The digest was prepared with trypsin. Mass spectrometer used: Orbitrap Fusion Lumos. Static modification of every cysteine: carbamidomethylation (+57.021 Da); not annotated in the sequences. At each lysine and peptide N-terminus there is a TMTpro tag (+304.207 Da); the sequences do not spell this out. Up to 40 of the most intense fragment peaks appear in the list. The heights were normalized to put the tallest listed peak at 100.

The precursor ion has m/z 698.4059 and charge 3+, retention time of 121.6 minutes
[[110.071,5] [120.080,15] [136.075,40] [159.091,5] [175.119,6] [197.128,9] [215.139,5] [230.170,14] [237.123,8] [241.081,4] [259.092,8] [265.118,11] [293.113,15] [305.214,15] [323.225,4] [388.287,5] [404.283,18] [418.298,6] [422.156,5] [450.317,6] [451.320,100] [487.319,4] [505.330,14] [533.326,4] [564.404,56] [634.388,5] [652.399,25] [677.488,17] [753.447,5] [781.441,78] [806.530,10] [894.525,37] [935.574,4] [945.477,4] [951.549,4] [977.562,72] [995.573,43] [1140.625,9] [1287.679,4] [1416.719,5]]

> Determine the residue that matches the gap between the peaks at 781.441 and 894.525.
Observed difference: 113.084. Matching residue: leucine or isoleucine (L/I). Residue mass: 113.084.

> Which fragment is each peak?
451.32 -> y1, 564.40 -> y2, 677.49 -> y3, 806.53 -> y4, 935.57 -> y5, 404.28 -> b1, 505.33 -> b2, 652.40 -> b3, 781.44 -> b4, 894.53 -> b5, 995.57 -> b6, 1287.68 -> b8, 1416.72 -> b9, 487.32 -> b2-H2O, 634.39 -> b3-H2O, 977.56 -> b6-H2O, 1140.63 -> b7-H2O, 753.45 -> a4, 197.13 -> int LT-H2O, 215.14 -> int LT, 237.12 -> int TY-CO, 241.08 -> int EE-H2O, 259.09 -> int EE, 265.12 -> int TY, 293.11 -> int YE, 422.16 -> int YEE, 120.08 -> immonium F, 136.08 -> immonium Y, 305.21 -> cleaved tag

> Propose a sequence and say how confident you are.
VTFELTYEELLK (almost certain)

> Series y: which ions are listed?
y1, y2, y3, y4 and y5.

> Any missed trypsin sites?
Missed cleavages: none.

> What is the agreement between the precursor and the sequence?
The deviation from the calculated m/z of 698.4057 is +0.3 ppm.